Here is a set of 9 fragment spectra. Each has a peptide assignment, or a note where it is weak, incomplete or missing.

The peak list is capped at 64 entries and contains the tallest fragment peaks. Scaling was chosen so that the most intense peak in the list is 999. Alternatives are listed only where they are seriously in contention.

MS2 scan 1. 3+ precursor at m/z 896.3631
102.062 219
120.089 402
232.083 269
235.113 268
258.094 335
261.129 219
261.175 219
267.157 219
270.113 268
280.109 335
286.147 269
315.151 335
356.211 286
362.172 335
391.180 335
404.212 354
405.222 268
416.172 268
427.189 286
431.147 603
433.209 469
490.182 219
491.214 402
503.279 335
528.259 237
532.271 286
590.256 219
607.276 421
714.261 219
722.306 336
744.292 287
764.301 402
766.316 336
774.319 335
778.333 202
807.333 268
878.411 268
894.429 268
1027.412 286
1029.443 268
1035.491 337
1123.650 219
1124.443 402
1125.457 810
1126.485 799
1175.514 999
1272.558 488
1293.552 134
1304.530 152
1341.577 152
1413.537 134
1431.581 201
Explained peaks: none
Top candidate: unassigned

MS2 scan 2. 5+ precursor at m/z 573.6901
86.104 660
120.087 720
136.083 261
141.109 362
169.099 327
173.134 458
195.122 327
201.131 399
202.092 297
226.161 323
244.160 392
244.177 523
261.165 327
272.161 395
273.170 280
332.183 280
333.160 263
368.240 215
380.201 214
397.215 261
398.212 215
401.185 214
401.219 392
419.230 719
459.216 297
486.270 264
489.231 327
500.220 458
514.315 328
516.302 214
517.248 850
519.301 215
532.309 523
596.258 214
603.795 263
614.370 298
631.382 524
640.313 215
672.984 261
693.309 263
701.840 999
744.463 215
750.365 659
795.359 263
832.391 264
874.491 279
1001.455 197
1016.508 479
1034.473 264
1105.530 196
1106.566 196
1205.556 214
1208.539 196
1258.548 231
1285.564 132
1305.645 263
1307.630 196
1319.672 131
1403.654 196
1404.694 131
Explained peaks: none
Top candidate: no reliable match

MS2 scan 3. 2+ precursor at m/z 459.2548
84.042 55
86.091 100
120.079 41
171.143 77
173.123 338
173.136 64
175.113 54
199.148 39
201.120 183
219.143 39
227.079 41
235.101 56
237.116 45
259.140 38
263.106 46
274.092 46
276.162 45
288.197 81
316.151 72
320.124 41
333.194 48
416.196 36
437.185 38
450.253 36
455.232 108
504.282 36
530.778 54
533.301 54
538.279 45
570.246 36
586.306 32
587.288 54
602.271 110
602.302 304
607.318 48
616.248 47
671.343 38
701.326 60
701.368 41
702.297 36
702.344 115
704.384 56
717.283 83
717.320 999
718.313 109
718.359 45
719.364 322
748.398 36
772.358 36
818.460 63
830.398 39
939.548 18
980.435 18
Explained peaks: none
Top candidate: no peptide assigned

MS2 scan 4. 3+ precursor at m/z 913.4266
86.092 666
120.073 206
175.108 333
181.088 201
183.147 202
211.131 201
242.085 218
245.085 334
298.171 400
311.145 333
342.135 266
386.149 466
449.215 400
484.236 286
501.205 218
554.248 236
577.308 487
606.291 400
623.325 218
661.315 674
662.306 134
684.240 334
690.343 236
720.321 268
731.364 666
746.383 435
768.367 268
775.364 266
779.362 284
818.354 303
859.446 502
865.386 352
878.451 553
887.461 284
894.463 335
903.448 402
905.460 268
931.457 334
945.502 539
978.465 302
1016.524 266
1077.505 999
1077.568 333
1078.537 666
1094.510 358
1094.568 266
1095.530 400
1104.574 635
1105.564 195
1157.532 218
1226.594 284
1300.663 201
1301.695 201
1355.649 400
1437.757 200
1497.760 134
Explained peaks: none
Top candidate: unknown

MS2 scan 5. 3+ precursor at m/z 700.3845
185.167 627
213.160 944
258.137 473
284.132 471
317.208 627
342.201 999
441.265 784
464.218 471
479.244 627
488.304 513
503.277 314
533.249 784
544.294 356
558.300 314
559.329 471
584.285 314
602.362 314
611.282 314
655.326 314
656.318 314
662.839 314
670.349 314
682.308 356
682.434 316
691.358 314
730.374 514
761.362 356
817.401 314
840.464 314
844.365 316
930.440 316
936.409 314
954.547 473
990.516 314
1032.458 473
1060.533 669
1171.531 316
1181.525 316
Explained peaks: none
Top candidate: not identified

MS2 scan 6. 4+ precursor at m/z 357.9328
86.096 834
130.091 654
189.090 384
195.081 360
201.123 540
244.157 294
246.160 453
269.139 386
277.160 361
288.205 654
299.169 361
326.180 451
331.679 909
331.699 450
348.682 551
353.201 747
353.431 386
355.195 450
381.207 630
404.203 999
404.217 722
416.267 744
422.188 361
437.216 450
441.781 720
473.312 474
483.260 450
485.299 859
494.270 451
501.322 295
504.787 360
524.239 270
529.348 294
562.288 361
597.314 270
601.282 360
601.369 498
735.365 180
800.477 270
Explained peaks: none
Top candidate: no reliable match

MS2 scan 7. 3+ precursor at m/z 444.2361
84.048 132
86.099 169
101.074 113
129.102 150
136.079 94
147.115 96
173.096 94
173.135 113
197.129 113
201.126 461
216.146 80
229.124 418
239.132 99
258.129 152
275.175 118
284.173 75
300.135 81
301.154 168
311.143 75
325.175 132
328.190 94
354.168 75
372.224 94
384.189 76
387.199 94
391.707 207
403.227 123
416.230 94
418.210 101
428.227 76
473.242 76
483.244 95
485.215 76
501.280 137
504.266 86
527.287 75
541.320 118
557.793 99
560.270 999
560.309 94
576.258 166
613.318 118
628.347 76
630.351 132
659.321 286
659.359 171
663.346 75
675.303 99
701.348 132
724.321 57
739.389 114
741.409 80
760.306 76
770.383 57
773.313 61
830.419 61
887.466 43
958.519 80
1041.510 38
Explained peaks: {"y1": 147.115, "y2": 275.175, "y3": 403.227, "y5": 630.351, "y8": 887.466, "y9": 958.519, "b2": 201.126, "b6": 501.280, "b8": 701.348, "y1-H2O": 129.102, "y6-H2O": 741.409, "imm. L/I": 86.099}
Top candidate: TVTAAGAENIQQK
Certainty: probable

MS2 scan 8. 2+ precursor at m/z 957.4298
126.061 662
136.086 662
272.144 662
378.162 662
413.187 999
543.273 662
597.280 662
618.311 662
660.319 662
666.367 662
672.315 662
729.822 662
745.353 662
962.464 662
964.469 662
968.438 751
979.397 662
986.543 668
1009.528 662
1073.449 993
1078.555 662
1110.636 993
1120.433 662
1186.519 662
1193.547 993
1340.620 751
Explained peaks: none
Top candidate: no reliable match

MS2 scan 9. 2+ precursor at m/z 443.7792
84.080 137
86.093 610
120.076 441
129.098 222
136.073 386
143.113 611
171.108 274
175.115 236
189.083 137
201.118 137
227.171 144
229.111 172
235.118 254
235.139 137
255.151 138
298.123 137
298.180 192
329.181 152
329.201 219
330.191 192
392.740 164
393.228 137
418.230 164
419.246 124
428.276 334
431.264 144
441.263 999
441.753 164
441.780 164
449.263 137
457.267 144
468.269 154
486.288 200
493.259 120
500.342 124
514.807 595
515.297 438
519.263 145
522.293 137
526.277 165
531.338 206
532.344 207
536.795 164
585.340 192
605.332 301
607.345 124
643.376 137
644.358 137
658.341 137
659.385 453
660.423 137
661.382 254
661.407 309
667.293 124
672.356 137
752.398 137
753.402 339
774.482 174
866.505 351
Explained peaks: none
Top candidate: no reliable match

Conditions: Biological source: Homo sapiens. Deep one-shot shotgun proteome profiling of a human induced pluripotent stem cell line using a two-meter monolithic silica C18 capillary column without prefractionation. Measurements were done in triplicate to build a customized protein database; there are no experimental groups. Tryptic digest of 4 µg cell lysate injected directly onto a 2 m, 100 µm i.d. monolithic silica C18 capillary column; 8 h gradient at 500 nL/min; TripleTOF 5600; triplicate measurements. For digestion, trypsin was used. Recorded on TripleTOF 5600.